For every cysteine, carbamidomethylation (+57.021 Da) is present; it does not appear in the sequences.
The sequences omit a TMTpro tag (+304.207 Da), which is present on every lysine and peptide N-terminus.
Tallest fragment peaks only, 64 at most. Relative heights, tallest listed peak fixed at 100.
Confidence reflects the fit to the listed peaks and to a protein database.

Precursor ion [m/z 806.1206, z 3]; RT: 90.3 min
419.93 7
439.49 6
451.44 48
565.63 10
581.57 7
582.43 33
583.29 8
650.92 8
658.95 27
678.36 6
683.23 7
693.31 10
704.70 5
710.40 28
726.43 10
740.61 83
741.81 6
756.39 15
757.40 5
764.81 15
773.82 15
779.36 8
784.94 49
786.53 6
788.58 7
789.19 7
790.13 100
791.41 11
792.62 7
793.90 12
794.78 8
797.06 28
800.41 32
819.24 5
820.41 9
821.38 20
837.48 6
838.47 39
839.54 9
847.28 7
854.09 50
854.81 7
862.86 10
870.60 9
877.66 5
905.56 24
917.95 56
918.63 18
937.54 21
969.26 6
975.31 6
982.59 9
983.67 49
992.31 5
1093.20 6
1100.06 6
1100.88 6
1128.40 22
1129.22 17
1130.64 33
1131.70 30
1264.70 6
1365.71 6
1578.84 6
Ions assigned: 451.44 y1 +K, 582.43 y2 +M, 710.40 y3 +Q, 838.47 y4 +Q, 419.93 y4++, 937.54 y5 +V, 756.39 y9++, 905.56 b5, 1130.64 b7 +PQ, 565.63 b7++, 658.95 b8++ +W, 740.61 b9++ +Y, 1578.84 b10 +V, 790.13 b10++, 854.09 b11++ +Q, 917.95 b12++ +Q, 983.67 b13++ +M, 693.31 y3-NH3, 820.41 y4-H2O, 821.38 y4-NH3, 800.41 prec-H2O+++, 583.29 y2 isotope, 839.54 y4 isotope
Best match: RPTFVPQWYVQQMK - 99%
Formula: C101[13C]14H176N24[15N]4O26S; Precursor mass error: +0.7 ppm; Intensity explained: 63%; From protein: Zinc finger CCCH-type antiviral protein 1 (ZC3HAV1, Q7Z2W4); Species: Homo sapiens; Measured neutral mass: 2415.340 Da; Order not fixed by the main ion series: R1-V5, P6-Q7

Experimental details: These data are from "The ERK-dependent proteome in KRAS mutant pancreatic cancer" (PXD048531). The sample is from Homo sapiens. Enzyme: trypsin. Acquisition: CID on Orbitrap Fusion Lumos. Low-resolution MS/MS; allow 0.5 m/z on fragment masses.